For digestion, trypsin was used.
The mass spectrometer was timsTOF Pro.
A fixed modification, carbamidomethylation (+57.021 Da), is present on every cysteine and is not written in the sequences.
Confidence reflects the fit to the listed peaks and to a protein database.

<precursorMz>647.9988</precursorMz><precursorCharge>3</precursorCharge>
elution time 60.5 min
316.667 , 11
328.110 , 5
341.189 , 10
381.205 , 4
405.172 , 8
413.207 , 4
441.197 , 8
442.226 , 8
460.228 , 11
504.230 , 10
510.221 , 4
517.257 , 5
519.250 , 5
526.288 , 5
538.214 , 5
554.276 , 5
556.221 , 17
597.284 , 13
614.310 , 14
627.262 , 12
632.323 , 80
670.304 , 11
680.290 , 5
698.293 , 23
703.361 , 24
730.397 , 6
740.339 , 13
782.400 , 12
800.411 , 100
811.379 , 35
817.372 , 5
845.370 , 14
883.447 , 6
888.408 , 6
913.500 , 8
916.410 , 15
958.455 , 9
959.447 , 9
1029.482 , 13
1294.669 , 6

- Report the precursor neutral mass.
  In daltons, 1940.975, from (m/z − 1.00728) × 3.

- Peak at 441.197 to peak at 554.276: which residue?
  The spacing comes out at 113.079. That corresponds to leucine or isoleucine (L/I), residue mass 113.084.

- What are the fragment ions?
  316.67 y6^2, 328.11 int PDD, 341.19 y3, 405.17 int DAAF, 441.20 b4, 460.23 int PAPGH, 526.29 a5, 554.28 b5, 556.22 int PDDID, 597.28 int PAPGHH, 627.26 int PDDIDA, 632.32 y6, 703.36 y7, 740.34 b7, 800.41 y8, 811.38 b8, 913.50 y9, 958.46 b9, 1029.48 b10

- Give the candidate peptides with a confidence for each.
  IPDDIDAAFAIPAPGHHGK
Estimated probability: 98%
Lower-ranked matches: none